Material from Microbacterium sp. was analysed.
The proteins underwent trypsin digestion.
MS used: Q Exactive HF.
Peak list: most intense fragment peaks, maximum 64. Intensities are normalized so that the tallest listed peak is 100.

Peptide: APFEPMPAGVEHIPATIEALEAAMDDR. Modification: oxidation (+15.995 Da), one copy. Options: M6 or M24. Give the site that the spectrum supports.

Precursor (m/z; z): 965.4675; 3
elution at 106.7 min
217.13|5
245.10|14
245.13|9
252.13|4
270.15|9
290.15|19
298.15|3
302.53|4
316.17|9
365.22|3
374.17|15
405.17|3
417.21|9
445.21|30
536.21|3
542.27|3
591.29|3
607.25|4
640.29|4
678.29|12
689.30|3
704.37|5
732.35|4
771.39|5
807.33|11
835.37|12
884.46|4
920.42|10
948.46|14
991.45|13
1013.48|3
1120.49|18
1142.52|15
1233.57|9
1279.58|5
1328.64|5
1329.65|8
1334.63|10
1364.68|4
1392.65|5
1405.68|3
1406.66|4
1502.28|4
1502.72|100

The modification sits at M6, so the peptide is APFEPM(ox)PAGVEHIPATIEALEAAMDDR. The signal assigned to y10 at 1120.49, b11 at 1142.52 and y14 at 1502.72 is compatible with M6 and not with M24.

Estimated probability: 90%
Labelled peaks: {"y2": 290.15, "y3": 405.17, "y4": 536.21, "y5": 607.25, "y6": 678.29, "y7": 807.33, "y8": 920.42, "y9": 991.45, "y10": 1120.49, "y11": 1233.57, "y12": 1334.63, "y13": 1405.68, "y14": 1502.72, "b3": 316.17, "b4": 445.21, "b6": 689.30, "b10": 1013.48, "b11": 1142.52, "b12": 1279.58, "b12++": 640.29, "b13": 1392.65, "b3-H2O": 298.15, "a4": 417.21, "internal PF-CO": 217.13, "internal PM(ox)": 245.10, "internal PF": 245.13, "internal PAT-H2O": 252.13, "internal PAT": 270.15, "internal PFE": 374.17, "internal PAGVEH": 591.29}